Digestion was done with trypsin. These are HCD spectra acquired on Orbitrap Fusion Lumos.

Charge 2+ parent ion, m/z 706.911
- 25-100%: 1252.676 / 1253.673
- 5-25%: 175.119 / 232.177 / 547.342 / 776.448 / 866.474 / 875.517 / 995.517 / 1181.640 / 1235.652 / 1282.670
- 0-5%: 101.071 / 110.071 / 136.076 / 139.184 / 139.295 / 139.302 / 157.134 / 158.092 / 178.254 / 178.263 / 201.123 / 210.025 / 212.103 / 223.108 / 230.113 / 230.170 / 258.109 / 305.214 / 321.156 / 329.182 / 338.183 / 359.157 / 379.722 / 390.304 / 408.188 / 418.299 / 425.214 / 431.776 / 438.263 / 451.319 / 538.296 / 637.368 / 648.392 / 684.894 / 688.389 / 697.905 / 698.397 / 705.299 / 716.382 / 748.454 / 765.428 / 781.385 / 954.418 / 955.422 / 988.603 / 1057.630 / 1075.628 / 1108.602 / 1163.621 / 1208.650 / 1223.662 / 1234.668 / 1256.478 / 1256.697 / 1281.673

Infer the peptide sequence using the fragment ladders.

Precursor m/z 706.911, charge 2+, neutral mass 1411.807 Da.

y ions read from the C-terminal end; the starting point is water plus a proton (19.018):
y1 175.119: +156.101 = R
y2 338.183: +163.064 = Y
y3 425.214: +87.031 = S
y4 538.296: +113.082 = L/I
y5 637.368: +99.072 = V
y6 765.428: +128.060 = Q
y7 866.474: +101.046 = T
y8 995.517: +129.043 = E
From the final y ion to the whole peptide (MH+): 417.30 = L/I with the terminal +304.21

b ions read from the N-terminal end; the starting point is a proton (1.007):
b1 418.299: +417.292 = L/I with the terminal +304.21
b2 547.342: +129.043 = E
b3 648.392: +101.050 = T
b4 776.448: +128.056 = Q
b5 875.517: +99.069 = V
b6 988.603: +113.086 = L/I
b7 1075.628: +87.025 = S
Subtract the last b ion from the whole peptide (MH+, less water): 319.18 = tentatively R + Y, order unknown

Peptide matched to the spectrum: [TMTpro]-LETQVLSYR, computed mass 1411.800 Da. The masses do not tell L from I, so that choice is not read from the ladders.

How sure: 99%
Peak assignments:
mz,ion
101.071,Q immonium
136.076,Y immonium
158.092,y1-NH3+
175.119,y1+
305.214,intact tag
321.156,y2-NH3+
329.182,internal TQV
338.183,y2+
359.157,internal ETQ
390.304,a1+
408.188,y3-NH3+
418.299,b1+
425.214,y3+
538.296,y4+
547.342,b2+
637.368,y5+
648.392,b3+
697.905,precursor-H2O++
698.397,precursor-NH3++
748.454,a4+
765.428,y6+
776.448,b4+
866.474,y7+
875.517,b5+
988.603,b6+
995.517,y8+
1057.630,b7-H2O+
1075.628,b7+